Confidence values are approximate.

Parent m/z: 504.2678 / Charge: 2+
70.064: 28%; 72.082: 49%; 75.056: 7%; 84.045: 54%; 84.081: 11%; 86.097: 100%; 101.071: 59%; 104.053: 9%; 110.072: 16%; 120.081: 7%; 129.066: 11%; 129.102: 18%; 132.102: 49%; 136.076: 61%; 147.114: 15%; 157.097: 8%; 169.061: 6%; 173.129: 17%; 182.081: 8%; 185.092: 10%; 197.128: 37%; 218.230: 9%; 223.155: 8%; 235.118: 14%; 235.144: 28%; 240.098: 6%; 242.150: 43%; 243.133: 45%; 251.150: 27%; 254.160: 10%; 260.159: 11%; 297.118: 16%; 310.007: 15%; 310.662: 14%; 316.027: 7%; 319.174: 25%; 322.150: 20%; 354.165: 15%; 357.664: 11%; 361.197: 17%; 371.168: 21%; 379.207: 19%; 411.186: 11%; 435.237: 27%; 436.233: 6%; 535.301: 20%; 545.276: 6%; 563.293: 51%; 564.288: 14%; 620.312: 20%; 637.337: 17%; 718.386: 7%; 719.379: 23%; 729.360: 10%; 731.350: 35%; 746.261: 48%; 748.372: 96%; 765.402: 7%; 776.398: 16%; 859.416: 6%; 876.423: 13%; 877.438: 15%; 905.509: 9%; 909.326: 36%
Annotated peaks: [(132.102, "y1"), (260.159, "y2"), (185.092, "b2"), (322.150, "b3"), (435.237, "b4"), (563.293, "b5"), (620.312, "b6"), (310.662, "b6++"), (748.372, "b7"), (876.423, "b8"), (242.150, "y2-H2O"), (243.133, "y2-NH3"), (545.276, "b5-H2O"), (731.350, "b7-NH3"), (859.416, "b8-NH3"), (157.097, "a2"), (535.301, "a5"), (379.207, "int. HLQ"), (436.233, "int. HLQG"), (70.064, "imm P"), (84.045, "imm Q-NH3"), (86.097, "imm L/I"), (101.071, "imm Q"), (110.072, "imm H")]
Leading candidate: SPHLQGQQI, confident
Modified residues: none
Calculated monoisotopic mass: 1006.5196 Da
Cleavages seen: 7 of 8
Measured neutral mass: 1006.521 Da

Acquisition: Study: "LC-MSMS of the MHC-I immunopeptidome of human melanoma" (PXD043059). Sample: Homo sapiens. Sample details: extract: MHC class I immunoprecipitated peptides. Proteolytic digestion was not part of the sample preparation. Note that the instrument was orbitrap.